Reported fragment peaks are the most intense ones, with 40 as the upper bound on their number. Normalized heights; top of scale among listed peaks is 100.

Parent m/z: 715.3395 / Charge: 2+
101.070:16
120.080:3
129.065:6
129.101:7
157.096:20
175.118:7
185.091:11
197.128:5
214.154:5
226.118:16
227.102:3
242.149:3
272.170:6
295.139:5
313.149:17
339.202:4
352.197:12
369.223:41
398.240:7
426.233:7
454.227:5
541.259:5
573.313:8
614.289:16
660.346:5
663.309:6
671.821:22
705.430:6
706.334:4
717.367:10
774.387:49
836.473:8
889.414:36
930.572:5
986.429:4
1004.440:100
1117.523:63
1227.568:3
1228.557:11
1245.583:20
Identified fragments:
mz,ion
175.12,y1 +R
272.17,y2 +P
369.22,y3 +P
573.31,y5 +GF
660.35,y6 +S
717.37,y7 +G
774.39,y8 +G
889.41,y9 +D
1004.44,y10 +D
1117.52,y11 +I
1245.58,y12 +Q
671.82,y13++ +P
185.09,b2 +SP
313.15,b3 +Q
426.23,b4 +I
541.26,b5 +D
352.20,y3-NH3
986.43,y10-H2O
1227.57,y12-H2O
1228.56,y12-NH3
614.29,y12-H2O++
663.31,y13-NH3++
295.14,b3-H2O
157.10,a2
398.24,a4
706.33,parent-H2O++
214.15,internal-QI-CO
226.12,internal-PQ
242.15,internal-QI
339.20,internal-PQI
454.23,internal-PQID
101.07,immonium Q
120.08,immonium F
Best candidate: SPQIDDGGSGFPPR
P(correct): 99%
Modified residues: none; Molecular formula: C61H92N18O22; Monoisotopic mass: 1428.6634 Da; Backbone bonds with an ion: 12 of 13; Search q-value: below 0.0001; Protein match: Uncharacterized protein (KIW84_054683, A0A9D4WWG7); Protein positions: 188-201

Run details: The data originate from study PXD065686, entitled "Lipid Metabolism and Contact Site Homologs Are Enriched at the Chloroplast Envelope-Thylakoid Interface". The sample was taken from Lathyrus oleraceus. The sample: material: chloroplast membrane fraction; extract: sucrose gradient membrane fraction, in-gel tryptic digest. Proteins were proteolysed with trypsin. The mass spectrometer used for acquisition was Orbitrap Eclipse.